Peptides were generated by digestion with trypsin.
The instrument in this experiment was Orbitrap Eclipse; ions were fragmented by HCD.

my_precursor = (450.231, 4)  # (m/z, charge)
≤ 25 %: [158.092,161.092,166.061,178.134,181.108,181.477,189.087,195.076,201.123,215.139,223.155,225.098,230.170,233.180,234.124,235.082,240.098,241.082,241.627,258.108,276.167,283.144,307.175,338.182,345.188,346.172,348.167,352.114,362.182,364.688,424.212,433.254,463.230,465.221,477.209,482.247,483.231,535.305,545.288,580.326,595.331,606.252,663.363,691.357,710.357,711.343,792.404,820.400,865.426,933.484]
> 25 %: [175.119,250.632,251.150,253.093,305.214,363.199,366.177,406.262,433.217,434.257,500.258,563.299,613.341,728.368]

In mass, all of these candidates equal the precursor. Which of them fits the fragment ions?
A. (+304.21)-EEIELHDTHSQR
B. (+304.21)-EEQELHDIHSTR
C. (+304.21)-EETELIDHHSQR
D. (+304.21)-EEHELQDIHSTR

(+304.21)-EEQELHDIHSTR, listed as B.

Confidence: almost certain
Ions assigned: b1+ at 434.257, y6+ at 728.368, y3+ at 363.199, y5+ at 613.341, y4+ at 500.258, cleaved tag at 305.214, HD internal at 253.093, b2+ at 563.299, y1+ at 175.119, y7++ at 433.217, y4++ at 250.632, LHD internal at 366.177, a1+ at 406.262, LH internal at 251.150, b3+ at 691.357, y7+ at 865.426, b4+ at 820.400, a2+ at 535.305, HS internal at 225.098, y2+ at 276.167, LH-CO internal at 223.155, EQ-H2O internal at 240.098, y4-NH3+ at 483.231, y1-NH3+ at 158.092, y4-H2O++ at 241.627, y4-H2O+ at 482.247, y6-H2O+ at 710.357, y3-H2O+ at 345.188, y6-NH3+ at 711.343, b5+ at 933.484, y3-NH3+ at 346.172, IHS internal at 338.182, b2-H2O+ at 545.288, y5-H2O+ at 595.331, ST internal at 189.087, y6++ at 364.688, y7-H2O++ at 424.212, a3+ at 663.363, y5++ at 307.175, ST-CO internal at 161.092, EQ internal at 258.108, a4+ at 792.404